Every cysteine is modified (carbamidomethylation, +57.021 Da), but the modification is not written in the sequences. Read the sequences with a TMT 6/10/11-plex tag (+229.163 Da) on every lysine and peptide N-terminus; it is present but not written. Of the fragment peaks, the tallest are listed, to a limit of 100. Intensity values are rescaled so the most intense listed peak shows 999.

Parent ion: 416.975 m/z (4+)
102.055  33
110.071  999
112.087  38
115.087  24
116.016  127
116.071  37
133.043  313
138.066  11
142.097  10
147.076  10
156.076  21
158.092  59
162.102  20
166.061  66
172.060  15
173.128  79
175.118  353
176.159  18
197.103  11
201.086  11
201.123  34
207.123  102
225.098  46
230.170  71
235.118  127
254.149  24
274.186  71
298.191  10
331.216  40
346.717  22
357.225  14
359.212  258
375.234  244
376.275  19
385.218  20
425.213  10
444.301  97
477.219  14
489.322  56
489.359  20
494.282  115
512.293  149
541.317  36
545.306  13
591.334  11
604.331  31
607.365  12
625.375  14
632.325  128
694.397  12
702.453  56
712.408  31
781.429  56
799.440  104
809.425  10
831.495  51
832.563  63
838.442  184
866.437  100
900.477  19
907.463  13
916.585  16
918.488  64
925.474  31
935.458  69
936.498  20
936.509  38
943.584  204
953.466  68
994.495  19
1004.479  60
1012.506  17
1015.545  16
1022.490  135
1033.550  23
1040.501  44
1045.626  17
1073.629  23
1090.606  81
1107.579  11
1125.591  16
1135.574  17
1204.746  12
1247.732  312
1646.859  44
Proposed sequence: EICPHSSIHTVR
Assignment confidence: 99%
Competing matches: none close
Chemical formula: C68[13C]4H118N21[15N]O21S | Theoretical neutral mass: 1663.8667 Da | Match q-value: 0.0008 | Taxon: Nematostella vectensis | Precursor neutral mass: 1663.871 Da | Residues the ladder does not order: I2-C3
Annotated peaks: y1 at 175.118 | y2 at 274.186 | y3 at 375.234 | y4 at 512.293 | y5 at 625.375 | y6 at 712.408 | y7 at 799.440 | y8 at 936.498 | y9 at 1033.550 | b1 at 359.212 | b3 at 632.325 | b5 at 866.437 | b6 at 953.466 | b7 at 1040.501 | y1-NH3 at 158.092 | y3-H2O at 357.225 | y4-H2O at 494.282 | y5-H2O at 607.365 | y6-H2O at 694.397 | y7-H2O at 781.429 | y8-H2O at 918.488 | y9-H2O at 1015.545 | b6-H2O at 935.458 | b7-H2O at 1022.490 | b8-H2O at 1135.574 | a1 at 331.216 | a2 at 444.301 | a3 at 604.331 | a5 at 838.442 | a6 at 925.474 | a7 at 1012.506 | internal SI-CO at 173.128 | internal HS-CO at 197.103 | internal SI at 201.123 | internal PH-CO at 207.123 | internal HS at 225.098 | internal PH at 235.118 | internal HSSI at 425.213 | Imm-E at 102.055 | Imm-H at 110.071 | Imm-R-NH3 at 112.087 | Imm-C(cam) at 133.043 | tag ion at 230.170

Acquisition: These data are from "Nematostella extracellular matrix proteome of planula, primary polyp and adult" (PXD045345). This one is from Nematostella vectensis. Recorded for this sample: material: decellularized mesoglea (extracellular matrix). Protease used: trypsin. Source instrument: Q Exactive.